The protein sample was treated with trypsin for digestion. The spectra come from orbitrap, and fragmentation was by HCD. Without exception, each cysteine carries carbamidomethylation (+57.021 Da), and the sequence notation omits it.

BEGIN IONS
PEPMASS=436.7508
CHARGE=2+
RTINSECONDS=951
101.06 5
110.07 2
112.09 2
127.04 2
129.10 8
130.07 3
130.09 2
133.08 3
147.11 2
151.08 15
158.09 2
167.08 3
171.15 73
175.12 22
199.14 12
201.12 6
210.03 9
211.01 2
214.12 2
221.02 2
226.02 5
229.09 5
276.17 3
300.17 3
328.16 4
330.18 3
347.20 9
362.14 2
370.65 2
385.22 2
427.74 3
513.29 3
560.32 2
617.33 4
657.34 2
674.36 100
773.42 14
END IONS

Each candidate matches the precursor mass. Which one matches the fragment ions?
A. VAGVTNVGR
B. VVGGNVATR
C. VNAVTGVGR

B

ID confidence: very strong
Annotated peaks: y7 674.36, a2 171.15, y1 175.12, y8 773.42, b2 199.14, y3 347.20, int GGN 229.09, y6 617.33, int VGGN 328.16, y3-NH3 330.18, y6-H2O(2+) 300.17, y2 276.17, precursor-H2O(2+) 427.74, imm(R-NH3) 112.09, y1-NH3 158.09, y5 560.32, int NV 214.12, y7-NH3 657.34